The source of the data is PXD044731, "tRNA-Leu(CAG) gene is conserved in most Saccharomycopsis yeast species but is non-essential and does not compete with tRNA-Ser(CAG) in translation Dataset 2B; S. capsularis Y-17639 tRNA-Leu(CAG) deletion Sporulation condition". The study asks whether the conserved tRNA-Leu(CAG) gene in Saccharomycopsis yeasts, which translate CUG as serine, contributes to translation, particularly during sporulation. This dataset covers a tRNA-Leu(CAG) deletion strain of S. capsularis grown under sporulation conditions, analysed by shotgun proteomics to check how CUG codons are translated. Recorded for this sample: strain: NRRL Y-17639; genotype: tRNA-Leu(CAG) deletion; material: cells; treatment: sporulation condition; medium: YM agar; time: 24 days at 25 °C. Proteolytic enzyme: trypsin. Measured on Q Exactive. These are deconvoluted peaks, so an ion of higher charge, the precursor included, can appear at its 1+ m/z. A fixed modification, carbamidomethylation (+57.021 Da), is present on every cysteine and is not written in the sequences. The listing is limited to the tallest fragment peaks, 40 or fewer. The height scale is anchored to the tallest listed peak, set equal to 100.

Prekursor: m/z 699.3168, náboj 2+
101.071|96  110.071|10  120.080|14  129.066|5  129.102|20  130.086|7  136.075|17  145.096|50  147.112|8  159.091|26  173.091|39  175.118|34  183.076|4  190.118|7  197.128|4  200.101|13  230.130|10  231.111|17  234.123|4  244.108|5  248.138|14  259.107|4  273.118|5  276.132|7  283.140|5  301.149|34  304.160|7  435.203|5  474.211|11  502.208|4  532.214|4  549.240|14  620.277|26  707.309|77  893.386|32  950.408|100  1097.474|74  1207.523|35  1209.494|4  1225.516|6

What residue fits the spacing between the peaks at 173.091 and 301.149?
The spacing of 128.058 matches glutamine (Q), whose residue mass is 128.059.

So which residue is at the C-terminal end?
Arginine (R)

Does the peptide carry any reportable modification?
No, none to report.

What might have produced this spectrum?
#1 TAQFGWSANMER, probability 99%

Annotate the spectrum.
| m/z | ion |
|---|---|
| 101.071 | immonium Q |
| 120.080 | immonium F |
| 145.096 | a2 |
| 159.091 | immonium W |
| 173.091 | b2 |
| 175.118 | y1 |
| 200.101 | int. AQ |
| 244.108 | int. GW |
| 248.138 | int. QF-CO |
| 273.118 | int. SAN |
| 276.132 | int. QF |
| 283.140 | b3-H2O |
| 301.149 | b3 |
| 304.160 | y2 |
| 435.203 | y3 |
| 532.214 | y4-NH3 |
| 549.240 | y4 |
| 620.277 | y5 |
| 707.309 | y6 |
| 893.386 | y7 |
| 950.408 | y8 |
| 1097.474 | y9 |
| 1207.523 | y10-H2O |

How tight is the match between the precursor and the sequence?
The mass error is -0.2 ppm, as the calculated m/z is 699.3170.

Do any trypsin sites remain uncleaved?
Count: 0.

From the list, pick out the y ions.
y1, y2, y3, y4, y5, y6, y7, y8 and y9.

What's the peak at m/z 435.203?
mz=435.203; ion=y3; description=the last 3 residues (MER), charge 1+